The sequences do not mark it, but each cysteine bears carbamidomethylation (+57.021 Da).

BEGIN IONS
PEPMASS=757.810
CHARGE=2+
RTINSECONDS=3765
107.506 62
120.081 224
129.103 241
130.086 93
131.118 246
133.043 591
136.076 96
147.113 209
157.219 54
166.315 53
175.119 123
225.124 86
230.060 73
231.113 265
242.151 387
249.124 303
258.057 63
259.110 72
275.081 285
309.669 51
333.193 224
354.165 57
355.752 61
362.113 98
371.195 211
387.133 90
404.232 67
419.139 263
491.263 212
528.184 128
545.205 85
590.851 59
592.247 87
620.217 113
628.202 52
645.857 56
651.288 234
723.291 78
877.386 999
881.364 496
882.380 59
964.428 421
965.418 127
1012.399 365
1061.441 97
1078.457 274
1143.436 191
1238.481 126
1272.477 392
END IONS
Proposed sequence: EFCNSPECSAWK - confident
Explained intensity: 57%; Species: Mus musculus
Identified fragments:
120.081,immonium F
129.103,y1-18
130.086,y1-17
133.043,immonium C(cam)
147.113,y1
249.124,a2
259.110,b2-18
275.081,internal CN
333.193,y2
362.113,internal CNS
387.133,internal PEC
404.232,y3
419.139,b3-18
491.263,y4
545.205,internal PECSA
620.217,b5-18
651.288,y5
877.386,y7
964.428,y8
1061.441,y9-17
1078.457,y9
1238.481,y10

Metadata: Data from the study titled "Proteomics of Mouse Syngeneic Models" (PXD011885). Taxonomy: Mus musculus. Experimental condition: strain: A20; tumor type: B cell lymphoma; extract: membrane-enriched fraction. The digestion used trypsin. Mass spectrometer: Q Exactive. Fragmentation method: HCD.